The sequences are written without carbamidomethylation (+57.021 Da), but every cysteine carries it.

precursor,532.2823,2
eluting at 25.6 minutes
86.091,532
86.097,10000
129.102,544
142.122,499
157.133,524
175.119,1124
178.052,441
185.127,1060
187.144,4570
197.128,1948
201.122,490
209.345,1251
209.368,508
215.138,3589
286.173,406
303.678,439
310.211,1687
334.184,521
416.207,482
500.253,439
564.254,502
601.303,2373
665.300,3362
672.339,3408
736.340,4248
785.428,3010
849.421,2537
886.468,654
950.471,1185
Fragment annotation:
m/z 86.10: imm L/I
m/z 157.13: internal IA-CO
m/z 175.12: y(1)
m/z 185.13: internal IA
m/z 187.14: a(2)
m/z 197.13: b(2)-H2O
m/z 215.14: b(2)
m/z 286.17: internal TIA
m/z 310.21: b(3)-H2O
m/z 416.21: y(8)-H2O++
m/z 500.25: y(5)-CH4SO
m/z 564.25: y(5)
m/z 601.30: y(6)-CH4SO
m/z 665.30: y(6)
m/z 672.34: y(7)-CH4SO
m/z 736.34: y(7)
m/z 785.43: y(8)-CH4SO
m/z 849.42: y(8)
m/z 886.47: y(9)-CH4SO
m/z 950.47: y(9)
ID: ITIATNM[Oxidation]AGR (near certain)
Modifications: oxidation on M7
Elemental formula: C43H78N14O15S
Bond coverage: 6 of 9
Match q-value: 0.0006
From protein: Protein translocase subunit SecA (secA, A0A103QNP4)
Protein positions: 503-512

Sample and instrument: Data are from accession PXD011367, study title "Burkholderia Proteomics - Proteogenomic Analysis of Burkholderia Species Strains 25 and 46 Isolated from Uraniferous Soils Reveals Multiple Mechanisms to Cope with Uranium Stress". The analysed material came from Burkholderia sp. H5.7(2011). Recorded for this sample: strain: SRS-46; genome: SAMN08567954; material: cells; treatment: uranyl nitrate; dose: 1000 µM uranium; time: 1 day; medium: 4 M medium with 0.04% yeast extract. enzyme=trypsin. For these measurements the instrument was Q Exactive.